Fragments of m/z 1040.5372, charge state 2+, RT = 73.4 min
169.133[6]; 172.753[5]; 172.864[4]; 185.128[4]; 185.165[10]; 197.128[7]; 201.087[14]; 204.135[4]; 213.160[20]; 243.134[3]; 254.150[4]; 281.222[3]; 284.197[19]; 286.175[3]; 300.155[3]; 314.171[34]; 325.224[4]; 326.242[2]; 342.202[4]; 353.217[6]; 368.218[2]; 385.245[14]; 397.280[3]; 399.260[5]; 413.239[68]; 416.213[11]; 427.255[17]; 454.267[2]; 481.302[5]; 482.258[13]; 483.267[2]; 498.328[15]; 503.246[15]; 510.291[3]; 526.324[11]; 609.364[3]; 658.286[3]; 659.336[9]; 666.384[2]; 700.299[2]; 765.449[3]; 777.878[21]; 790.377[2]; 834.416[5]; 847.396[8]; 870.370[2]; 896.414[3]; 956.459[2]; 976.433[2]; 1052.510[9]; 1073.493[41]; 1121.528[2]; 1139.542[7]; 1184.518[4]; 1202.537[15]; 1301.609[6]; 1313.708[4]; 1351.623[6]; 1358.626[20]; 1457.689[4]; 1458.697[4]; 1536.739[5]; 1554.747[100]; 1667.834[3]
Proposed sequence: VLAEIPVGVEPEGMGVSPDGK
P(correct): 99%
Mods: none; Elemental formula: C91H150N22O31S; Precursor mass error: +1.9 ppm; Share of listed intensity explained: 85%; Bonds covered: 16 of 20; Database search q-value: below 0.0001; Source protein: 40-residue YVTN family beta-propeller repeat protein (Pden_0027, A1AY00); Taxon: Paracoccus denitrificans; Order not shown by the fragments: V1-L2, G15-V16, P18-D19, G20-K21
Fragment ions: 169.133: int(PV-CO), 185.128: int(LA), 185.165: a2, 197.128: int(PV), 201.087: int(AE), 204.135: y2, 213.160: b2, 243.134: int(EI), 254.150: int(PVG), 284.197: b3, 314.171: int(LAE), 353.217: int(PVGV), 385.245: a4, 413.239: b4, 416.213: y4, 427.255: int(LAEI), 482.258: int(PVGVE), 498.328: a5, 503.246: y5, 526.324: b5, 659.336: y7, 777.878: y16++, 790.377: y8, 834.416: y17++, 847.396: y9, 976.433: y10, 1073.493: y11, 1184.518: y12-H2O, 1202.537: y12, 1301.609: y13, 1358.626: y14, 1457.689: y15, 1458.697: y15 isotope, 1536.739: y16-H2O, 1554.747: y16, 1667.834: y17

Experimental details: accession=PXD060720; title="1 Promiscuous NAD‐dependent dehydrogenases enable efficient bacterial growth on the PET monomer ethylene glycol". The origin of the sample is Paracoccus denitrificans SD1. Recorded for this sample: material: cells. Digestion protease: trypsin. Data were collected with HCD fragmentation on Orbitrap Exploris 480.